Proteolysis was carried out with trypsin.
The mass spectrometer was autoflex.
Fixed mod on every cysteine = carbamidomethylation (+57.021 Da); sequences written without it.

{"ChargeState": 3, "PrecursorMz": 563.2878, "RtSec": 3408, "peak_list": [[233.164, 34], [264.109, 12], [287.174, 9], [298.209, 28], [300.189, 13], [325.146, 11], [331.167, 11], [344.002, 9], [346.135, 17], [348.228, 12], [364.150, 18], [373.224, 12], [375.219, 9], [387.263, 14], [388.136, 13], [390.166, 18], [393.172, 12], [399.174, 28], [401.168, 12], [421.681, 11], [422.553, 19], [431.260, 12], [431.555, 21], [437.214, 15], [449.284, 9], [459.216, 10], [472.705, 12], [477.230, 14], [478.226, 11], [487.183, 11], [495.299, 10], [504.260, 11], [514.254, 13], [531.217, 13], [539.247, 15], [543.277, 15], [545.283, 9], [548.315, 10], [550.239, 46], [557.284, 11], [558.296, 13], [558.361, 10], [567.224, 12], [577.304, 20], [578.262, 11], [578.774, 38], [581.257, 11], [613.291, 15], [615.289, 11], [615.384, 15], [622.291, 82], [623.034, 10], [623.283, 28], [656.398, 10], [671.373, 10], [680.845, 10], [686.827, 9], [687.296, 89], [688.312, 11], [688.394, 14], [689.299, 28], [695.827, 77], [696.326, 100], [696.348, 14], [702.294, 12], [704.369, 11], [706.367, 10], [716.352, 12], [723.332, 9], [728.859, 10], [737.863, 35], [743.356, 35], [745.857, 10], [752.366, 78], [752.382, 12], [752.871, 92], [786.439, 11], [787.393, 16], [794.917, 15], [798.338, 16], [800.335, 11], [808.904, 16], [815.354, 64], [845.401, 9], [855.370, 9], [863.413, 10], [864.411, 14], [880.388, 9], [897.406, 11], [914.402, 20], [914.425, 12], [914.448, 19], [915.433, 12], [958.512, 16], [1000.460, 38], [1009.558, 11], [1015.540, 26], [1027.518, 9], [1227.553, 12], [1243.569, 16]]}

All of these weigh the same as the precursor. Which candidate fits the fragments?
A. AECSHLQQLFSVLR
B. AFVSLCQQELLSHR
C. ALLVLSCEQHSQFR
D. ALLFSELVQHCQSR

Option D: ALLFSELVQHCQSR. b and y ion matches: 1 for A, 1 for B, 4 for C and 13 for D.

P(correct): 0.99
Ion assignments:
298.209	b3
346.135	FSE-H2O internal
364.150	FSE internal
399.174	y6-H2O++
477.230	LFSE internal
514.254	y8++
550.239	y4
557.284	parent-H2O+++
578.774	y9++
613.291	y10-H2O++
622.291	y10++
686.827	y11-H2O++
687.296	y5
695.827	y11++
696.326	y11++ 13C
743.356	y12-H2O++
752.366	y12++
752.871	y12++ 13C
798.338	y6-NH3
808.904	y13++
815.354	y6
897.406	y7-NH3
914.425	y7
915.433	y7 13C
1027.518	y8
1243.569	y10